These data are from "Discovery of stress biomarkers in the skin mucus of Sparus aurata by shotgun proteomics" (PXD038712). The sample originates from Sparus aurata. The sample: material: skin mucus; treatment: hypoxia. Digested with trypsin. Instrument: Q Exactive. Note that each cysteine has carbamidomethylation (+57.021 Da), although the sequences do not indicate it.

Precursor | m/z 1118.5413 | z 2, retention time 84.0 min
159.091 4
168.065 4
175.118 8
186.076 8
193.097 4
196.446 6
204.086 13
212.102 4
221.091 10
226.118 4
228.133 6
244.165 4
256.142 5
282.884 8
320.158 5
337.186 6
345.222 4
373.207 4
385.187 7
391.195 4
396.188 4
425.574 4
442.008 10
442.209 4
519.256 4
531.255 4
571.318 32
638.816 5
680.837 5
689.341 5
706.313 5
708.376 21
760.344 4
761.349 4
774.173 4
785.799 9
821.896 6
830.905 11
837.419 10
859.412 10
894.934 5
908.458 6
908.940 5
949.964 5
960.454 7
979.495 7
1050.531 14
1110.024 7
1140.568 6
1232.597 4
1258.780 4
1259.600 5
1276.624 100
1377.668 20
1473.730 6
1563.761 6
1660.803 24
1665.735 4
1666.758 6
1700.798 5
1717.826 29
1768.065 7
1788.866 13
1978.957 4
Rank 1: GYVQAGPWTPEAAAEHPEAVR
Estimated probability: 0.99
Theoretical neutral mass: 2235.0709 Da | Precursor mass error: -1.3 ppm | Intensity explained: 72% | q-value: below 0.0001 | Residues whose order the peaks leave open: G1-Y2, P10-E11, P17-E18, A19-V20
Fragment matches: immonium W 159.091, y1 175.118, a2 193.097, b2 221.091, int(AGP) 226.118, int(VQ) 228.133, b3 320.158, y3 345.222, int(PWT) 385.187, int(YVQ) 391.195, int(GPWT) 442.209, b5 519.256, y5 571.318, y12++ 638.816, y13++ 689.341, y6 708.376, y15-H2O++ 821.896, y15++ 830.905, y7 837.419, b8 859.412, y17++ 894.934, y8 908.458, y18-H2O++ 949.964, b9 960.454, y9 979.495, y10 1050.531, prec-NH3++ 1110.024, y12-NH3 1259.600, y12 1276.624, y13 1377.668, y14 1563.761, y15 1660.803, y16-NH3 1700.798, y16 1717.826, y17 1788.866